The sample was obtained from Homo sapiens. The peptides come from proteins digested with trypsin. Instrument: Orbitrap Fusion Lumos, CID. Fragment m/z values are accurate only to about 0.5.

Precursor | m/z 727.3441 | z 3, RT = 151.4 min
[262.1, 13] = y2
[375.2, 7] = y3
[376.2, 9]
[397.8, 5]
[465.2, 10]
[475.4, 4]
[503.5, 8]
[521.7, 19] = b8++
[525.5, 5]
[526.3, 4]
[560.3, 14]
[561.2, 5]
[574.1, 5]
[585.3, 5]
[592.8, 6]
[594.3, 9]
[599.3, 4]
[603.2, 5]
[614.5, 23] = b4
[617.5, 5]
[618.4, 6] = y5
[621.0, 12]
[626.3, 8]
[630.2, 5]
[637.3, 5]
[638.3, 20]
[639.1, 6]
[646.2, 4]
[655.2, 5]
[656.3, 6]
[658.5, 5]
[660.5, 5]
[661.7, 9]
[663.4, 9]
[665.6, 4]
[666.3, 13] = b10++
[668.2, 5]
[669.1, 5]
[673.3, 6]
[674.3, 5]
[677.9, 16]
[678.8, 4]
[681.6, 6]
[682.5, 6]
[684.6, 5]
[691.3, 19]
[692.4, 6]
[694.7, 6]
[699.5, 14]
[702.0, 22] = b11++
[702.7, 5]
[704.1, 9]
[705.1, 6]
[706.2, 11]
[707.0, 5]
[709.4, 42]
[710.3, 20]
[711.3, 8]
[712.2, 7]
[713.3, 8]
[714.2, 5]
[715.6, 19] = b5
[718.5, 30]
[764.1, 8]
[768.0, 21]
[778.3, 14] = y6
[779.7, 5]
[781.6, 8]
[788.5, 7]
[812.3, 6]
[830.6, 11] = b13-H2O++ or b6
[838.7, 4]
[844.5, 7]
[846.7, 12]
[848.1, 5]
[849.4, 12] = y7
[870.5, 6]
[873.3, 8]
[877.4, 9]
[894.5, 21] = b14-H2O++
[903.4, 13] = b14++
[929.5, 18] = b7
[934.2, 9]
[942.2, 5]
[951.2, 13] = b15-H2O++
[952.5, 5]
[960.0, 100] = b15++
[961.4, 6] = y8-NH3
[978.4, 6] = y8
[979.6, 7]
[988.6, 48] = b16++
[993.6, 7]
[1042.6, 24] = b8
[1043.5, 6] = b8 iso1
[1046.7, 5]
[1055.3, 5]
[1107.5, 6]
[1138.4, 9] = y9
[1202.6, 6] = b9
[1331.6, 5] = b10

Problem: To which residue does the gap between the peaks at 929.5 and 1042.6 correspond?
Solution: The match is leucine or isoleucine (L/I): gap 113.1, residue mass 113.1.

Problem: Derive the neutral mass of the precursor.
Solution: 2179.010 Da = 3 × (m/z − 1.00728).

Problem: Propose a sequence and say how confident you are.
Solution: [+229.1629]-DLGVTDVLC[+57.0215]EAC[+57.0215]DQLGW - 99%

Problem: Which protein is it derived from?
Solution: Probable ATP-dependent RNA helicase DDX47 (DDX47, Q9H0S4), residues 28 to 44.